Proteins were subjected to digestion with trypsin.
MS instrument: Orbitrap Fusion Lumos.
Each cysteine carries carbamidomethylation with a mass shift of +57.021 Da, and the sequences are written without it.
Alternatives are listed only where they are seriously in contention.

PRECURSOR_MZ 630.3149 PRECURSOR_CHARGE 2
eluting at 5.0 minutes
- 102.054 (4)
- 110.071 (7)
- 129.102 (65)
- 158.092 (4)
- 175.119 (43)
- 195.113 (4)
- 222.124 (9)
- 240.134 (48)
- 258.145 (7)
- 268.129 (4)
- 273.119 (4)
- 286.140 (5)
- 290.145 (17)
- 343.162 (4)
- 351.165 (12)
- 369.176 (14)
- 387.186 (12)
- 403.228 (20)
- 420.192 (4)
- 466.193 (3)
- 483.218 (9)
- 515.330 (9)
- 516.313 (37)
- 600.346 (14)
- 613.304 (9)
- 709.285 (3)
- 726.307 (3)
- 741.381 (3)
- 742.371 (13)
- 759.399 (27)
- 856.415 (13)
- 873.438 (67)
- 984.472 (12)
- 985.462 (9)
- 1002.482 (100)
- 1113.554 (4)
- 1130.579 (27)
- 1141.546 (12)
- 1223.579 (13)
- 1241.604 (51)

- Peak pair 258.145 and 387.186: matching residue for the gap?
  For a gap of 129.041, the match is glutamate (E), with residue mass 129.043.

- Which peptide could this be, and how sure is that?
  #1 EKENQDLLDR (99%)

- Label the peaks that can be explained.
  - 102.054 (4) a1
- 110.071 (7) ?
- 129.102 (65) ?
- 158.092 (4) y1-17
- 175.119 (43) y1
- 195.113 (4) ?
- 222.124 (9) ?
- 240.134 (48) b2-18
- 258.145 (7) b2
- 268.129 (4) ?
- 273.119 (4) y2-17
- 286.140 (5) ?
- 290.145 (17) y2
- 343.162 (4) ?
- 351.165 (12) ?
- 369.176 (14) b3-18
- 387.186 (12) b3
- 403.228 (20) y3
- 420.192 (4) ?
- 466.193 (3) ?
- 483.218 (9) b4-18
- 515.330 (9) ?
- 516.313 (37) y4
- 600.346 (14) ?
- 613.304 (9) ?
- 709.285 (3) ?
- 726.307 (3) b6-18
- 741.381 (3) y6-18
- 742.371 (13) y6-17
- 759.399 (27) y6
- 856.415 (13) y7-17
- 873.438 (67) y7
- 984.472 (12) y8-18
- 985.462 (9) y8-17
- 1002.482 (100) y8
- 1113.554 (4) y9-17
- 1130.579 (27) y9
- 1141.546 (12) ?
- 1223.579 (13) ?
- 1241.604 (51) ?

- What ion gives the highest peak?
  m/z: 1002.482 | Ion: y8 | Description: the last 8 residues (ENQDLLDR), charge 1+

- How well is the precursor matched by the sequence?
  Expected m/z 630.3149; deviation -0.1 ppm.

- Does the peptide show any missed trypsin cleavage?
  Yes, 1; the enzyme did not cut after K2.